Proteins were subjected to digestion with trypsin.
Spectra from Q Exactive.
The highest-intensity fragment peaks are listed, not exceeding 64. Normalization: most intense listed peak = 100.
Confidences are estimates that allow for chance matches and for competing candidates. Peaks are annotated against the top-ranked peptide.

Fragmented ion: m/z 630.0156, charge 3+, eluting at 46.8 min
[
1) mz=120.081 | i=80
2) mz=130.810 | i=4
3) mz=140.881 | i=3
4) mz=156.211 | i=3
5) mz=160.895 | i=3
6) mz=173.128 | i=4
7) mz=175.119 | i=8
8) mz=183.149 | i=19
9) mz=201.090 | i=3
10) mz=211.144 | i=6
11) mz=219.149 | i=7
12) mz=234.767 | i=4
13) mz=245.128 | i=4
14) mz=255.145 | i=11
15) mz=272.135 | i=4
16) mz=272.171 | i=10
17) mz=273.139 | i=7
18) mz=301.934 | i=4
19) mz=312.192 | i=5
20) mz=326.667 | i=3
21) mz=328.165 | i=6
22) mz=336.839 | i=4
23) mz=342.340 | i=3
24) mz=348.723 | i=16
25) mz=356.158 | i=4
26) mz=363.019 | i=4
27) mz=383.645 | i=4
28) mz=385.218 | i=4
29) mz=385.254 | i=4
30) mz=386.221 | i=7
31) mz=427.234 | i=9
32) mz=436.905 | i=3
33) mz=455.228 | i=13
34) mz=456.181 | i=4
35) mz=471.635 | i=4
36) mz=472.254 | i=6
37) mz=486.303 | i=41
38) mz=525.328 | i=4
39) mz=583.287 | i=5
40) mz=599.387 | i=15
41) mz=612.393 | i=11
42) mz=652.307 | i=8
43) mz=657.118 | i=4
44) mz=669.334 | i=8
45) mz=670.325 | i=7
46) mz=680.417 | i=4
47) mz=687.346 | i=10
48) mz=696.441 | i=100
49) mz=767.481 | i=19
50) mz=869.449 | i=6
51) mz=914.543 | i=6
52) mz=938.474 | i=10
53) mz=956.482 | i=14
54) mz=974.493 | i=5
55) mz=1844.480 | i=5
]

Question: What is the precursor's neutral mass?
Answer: It is 1887.025 Da, since (m/z − 1.00728) × 3 gives that value.

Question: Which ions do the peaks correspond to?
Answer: 175.119 is y1 +R, 272.171 is y2 +P, 385.254 is y3 +L, 486.303 is y4 +T, 599.387 is y5 +I, 696.441 is y6 +P, 348.723 is y6²⁺, 767.481 is y7 +A, 914.543 is y8 +F, 472.254 is b4, 687.346 is b6 +QS, 974.493 is b9 +LSS, 255.145 is y2-NH3, 356.158 is b3-NH3, 455.228 is b4-NH3, 583.287 is b5-NH3, 669.334 is b6-H2O, 670.325 is b6-NH3, 869.449 is b8-H2O, 956.482 is b9-H2O, 183.149 is int(PI-CO), 211.144 is int(PI), 245.128 is int(PF), 312.192 is int(PIT), 120.081 is Imm-F

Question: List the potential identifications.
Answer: QPFVQSLSSFAPITLPR
Probability: 99%